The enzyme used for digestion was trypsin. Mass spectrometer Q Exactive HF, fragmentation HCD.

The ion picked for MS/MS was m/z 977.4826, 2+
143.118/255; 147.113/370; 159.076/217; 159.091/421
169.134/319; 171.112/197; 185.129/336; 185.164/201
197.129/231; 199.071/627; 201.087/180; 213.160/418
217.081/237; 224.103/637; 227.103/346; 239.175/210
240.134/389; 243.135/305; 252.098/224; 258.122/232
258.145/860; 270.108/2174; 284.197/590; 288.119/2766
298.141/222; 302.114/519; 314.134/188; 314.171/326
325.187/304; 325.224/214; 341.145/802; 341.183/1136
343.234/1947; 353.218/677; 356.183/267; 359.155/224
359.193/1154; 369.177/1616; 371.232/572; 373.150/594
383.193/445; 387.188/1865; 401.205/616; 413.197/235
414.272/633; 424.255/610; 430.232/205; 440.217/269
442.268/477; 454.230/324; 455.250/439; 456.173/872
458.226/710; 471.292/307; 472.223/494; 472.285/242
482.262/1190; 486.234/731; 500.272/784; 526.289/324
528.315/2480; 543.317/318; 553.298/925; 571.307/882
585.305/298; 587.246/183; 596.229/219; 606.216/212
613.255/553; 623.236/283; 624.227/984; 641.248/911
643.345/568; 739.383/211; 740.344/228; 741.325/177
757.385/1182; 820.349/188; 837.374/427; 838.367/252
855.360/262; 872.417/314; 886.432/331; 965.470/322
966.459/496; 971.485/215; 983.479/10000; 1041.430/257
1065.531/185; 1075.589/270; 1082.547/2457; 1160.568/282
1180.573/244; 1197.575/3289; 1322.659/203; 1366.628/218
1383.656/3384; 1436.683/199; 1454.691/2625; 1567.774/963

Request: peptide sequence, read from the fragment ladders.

The neutral mass calculated from the precursor m/z 977.4826 and charge 2+ is 1952.951 Da.

We read the y series from the C-terminus, starting from water plus a proton (19.018):
y1 147.113: +128.095 = K
y3 343.234: +196.121 = perhaps P + V (order unknown)
y4 414.272: +71.038 = A
y5 471.292: +57.020 = G
y6 528.315: +57.023 = G
y7 643.345: +115.030 = D
y9 886.432: +243.087 = perhaps D + Q, or E + N, or G + W (order unknown)
y10 983.479: +97.047 = P
y11 1082.547: +99.068 = V
y13 1383.656: +301.109 = perhaps D + W (order unknown)
y14 1454.691: +71.035 = A
y15 1567.774: +113.083 = L/I
From the end of the y ladder to the whole peptide (MH+): 386.18 = an unread stretch

b ladder (N-terminus first), start = proton (1.007):
b2 217.081: +216.074 = perhaps D + T, or E + S (order unknown)
b3 288.119: +71.038 = A
b4 387.188: +99.069 = V
b5 500.272: +113.084 = L/I
b6 571.307: +71.035 = A
b7 757.385: +186.078 = W
b8 872.417: +115.032 = D
b9 971.485: +99.068 = V
b11 1197.575: +226.090 = perhaps E + P (order unknown)

Joining the ladders at b 1197.575 and y 886.432: 129.04 = E
Joining the ladders at b 1197.575 and y 643.345: 114.05 = N

The steps fix {216.074}AVLAWDVPENDGGA{196.121}K, where a mass stands for residues that they leave open. I and L are not distinguished.

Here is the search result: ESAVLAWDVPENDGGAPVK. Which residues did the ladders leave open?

Gap 216.074 -> ES (216.075)
Gap 196.121 -> PV (196.121)
The whole peptide comes to 1952.948 Da, against 1952.951 measured.

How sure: 0.99
Annotated peaks: 143.118 (internal-AV-CO); 147.113 (y1); 159.076 (internal-SA); 159.091 (imm(W)); 169.134 (internal-VP-CO); 171.112 (internal-AV); 185.129 (internal-LA); 185.164 (internal-VL-CO); 197.129 (internal-VP); 199.071 (b2-H2O); 213.160 (internal-VL); 217.081 (b2); 227.103 (internal-PE); 240.134 (internal-SAV-H2O); 258.122 (internal-AW); 258.145 (internal-SAV); 270.108 (b3-H2O); 284.197 (internal-AVL); 288.119 (b3); 302.114 (internal-WD); 325.187 (internal-GAPV); 325.224 (y3-H2O); 341.145 (internal-PEN); 343.234 (y3); 359.193 (a4); 369.177 (b4-H2O); 371.232 (internal-SAVL); 373.150 (internal-AWD); 387.188 (b4); 414.272 (y4); 440.217 (internal-VPEN); 456.173 (internal-PEND); 471.292 (y5); 472.223 (internal-AWDV); 482.262 (b5-H2O); 486.234 (internal-LAWD); 500.272 (b5); 528.315 (y6); 543.317 (a6); 553.298 (b6-H2O); 571.307 (b6); 643.345 (y7); 739.383 (b7-H2O); 757.385 (b7); 872.417 (b8); 886.432 (y9); 965.470 (y10-H2O); 966.459 (y10-NH3); 971.485 (b9); 983.479 (y10); 1065.531 (y11-NH3); 1082.547 (y11); 1197.575 (b11); 1366.628 (y13-NH3); 1383.656 (y13); 1436.683 (y14-H2O); 1454.691 (y14); 1567.774 (y15)